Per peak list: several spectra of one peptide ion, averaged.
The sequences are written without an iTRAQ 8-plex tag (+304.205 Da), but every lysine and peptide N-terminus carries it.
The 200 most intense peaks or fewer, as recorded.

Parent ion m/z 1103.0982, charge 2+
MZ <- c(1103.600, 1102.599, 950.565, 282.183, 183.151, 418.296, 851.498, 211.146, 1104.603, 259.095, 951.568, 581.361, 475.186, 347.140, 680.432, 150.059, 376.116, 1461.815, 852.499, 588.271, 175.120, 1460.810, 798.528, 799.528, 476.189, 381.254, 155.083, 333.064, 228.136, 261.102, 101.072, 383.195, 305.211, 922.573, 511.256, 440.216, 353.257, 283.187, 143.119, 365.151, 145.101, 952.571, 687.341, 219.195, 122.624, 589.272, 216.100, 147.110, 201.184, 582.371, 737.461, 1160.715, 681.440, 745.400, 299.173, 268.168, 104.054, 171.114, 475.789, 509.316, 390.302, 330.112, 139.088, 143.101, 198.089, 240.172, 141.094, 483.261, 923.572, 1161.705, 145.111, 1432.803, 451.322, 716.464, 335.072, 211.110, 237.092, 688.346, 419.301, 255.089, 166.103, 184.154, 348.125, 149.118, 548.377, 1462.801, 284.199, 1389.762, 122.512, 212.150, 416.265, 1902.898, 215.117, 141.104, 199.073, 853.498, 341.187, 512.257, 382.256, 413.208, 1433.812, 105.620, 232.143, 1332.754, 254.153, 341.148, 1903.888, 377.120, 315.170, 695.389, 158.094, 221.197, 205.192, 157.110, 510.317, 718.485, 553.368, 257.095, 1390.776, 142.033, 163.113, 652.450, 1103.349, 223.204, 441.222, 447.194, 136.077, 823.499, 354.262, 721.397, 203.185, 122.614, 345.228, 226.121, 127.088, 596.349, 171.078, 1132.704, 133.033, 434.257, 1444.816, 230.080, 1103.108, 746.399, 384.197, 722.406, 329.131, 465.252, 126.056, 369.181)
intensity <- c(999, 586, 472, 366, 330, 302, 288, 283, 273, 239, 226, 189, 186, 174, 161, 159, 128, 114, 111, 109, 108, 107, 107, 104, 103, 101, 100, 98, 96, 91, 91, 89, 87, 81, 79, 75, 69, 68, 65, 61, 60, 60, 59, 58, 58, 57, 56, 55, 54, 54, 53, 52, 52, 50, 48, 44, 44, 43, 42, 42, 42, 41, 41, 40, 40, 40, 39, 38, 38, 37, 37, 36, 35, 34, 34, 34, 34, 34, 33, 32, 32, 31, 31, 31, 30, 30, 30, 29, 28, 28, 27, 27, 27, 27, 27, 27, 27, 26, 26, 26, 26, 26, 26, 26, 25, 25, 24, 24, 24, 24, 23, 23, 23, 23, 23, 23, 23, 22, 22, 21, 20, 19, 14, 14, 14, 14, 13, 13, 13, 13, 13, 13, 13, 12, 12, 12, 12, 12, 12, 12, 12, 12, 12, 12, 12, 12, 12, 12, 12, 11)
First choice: IYVGNVPIGDGAPIAVQSM
Confidence: 99%
Cleavages seen: 13 of 18; Protein match: 4-hydroxy-3-methylbut-2-en-1-yl diphosphate synthase (flavodoxin) (ispG, P62620); Position in protein: 15-33; Organism: Escherichia coli
Fragment matches: 950.565 [b6] | 282.183 [int(API)] | 418.296 [b1] | 851.498 [b5] | 951.568 [b6 iso1] | 581.361 [b2] | 347.140 [y3-18] | 680.432 [b3] | 150.059 [y1] | 1461.815 [b12 iso1] | 852.499 [b5 iso1] | 1460.810 [b12] | 381.254 [int(PIAV)] | 101.072 [Q immonium] | 383.195 [int(PIGD)] | 305.211 [tag ion] | 922.573 [a6] | 511.256 [int(PIGDGA)] | 440.216 [int(PIGDG)] | 283.187 [int(API) iso1] | 365.151 [y3] | 952.571 [b6 iso2] | 582.371 [b2 iso1] | 737.461 [b4] | 1160.715 [b8] | 681.440 [b3 iso1] | 745.400 [y7] | 299.173 [int(AVQ)] | 268.168 [int(PIG)] | 104.054 [M immonium] | 509.316 [int(PIAVQ)] | 390.302 [a1] | 923.572 [a6 iso1] | 1161.705 [b8 iso1] | 1432.803 [a12] | 237.092 [y2] | 419.301 [b1 iso1] | 348.125 [y3-17] | 1462.801 [b12 iso2] | 284.199 [int(IAV)] | 1389.762 [b11] | 853.498 [b5 iso2] | 512.257 [int(PIGDGA) iso1] | 382.256 [int(PIAV) iso1] | 1433.812 [a12 iso1] | 1332.754 [b10] | 341.148 [int(DGAP)] | 315.170 [int(VQS)] | 510.317 [int(PIAVQ) iso1] | 553.368 [a2] | 1390.776 [b11 iso1] | 441.222 [int(PIGDG) iso1] | 447.194 [y4-17] | 136.077 [Y immonium] | 823.499 [a5] | 226.121 [int(GAP)] | 596.349 [int(PIAVQS)] | 1132.704 [a8] | 230.080 [int(GDG)] | 1103.108 [parent^2] | 746.399 [y7 iso1] | 384.197 [int(PIGD) iso1]

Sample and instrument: The sample comes from Escherichia coli. Tandem mass spectra were obtained by HCD.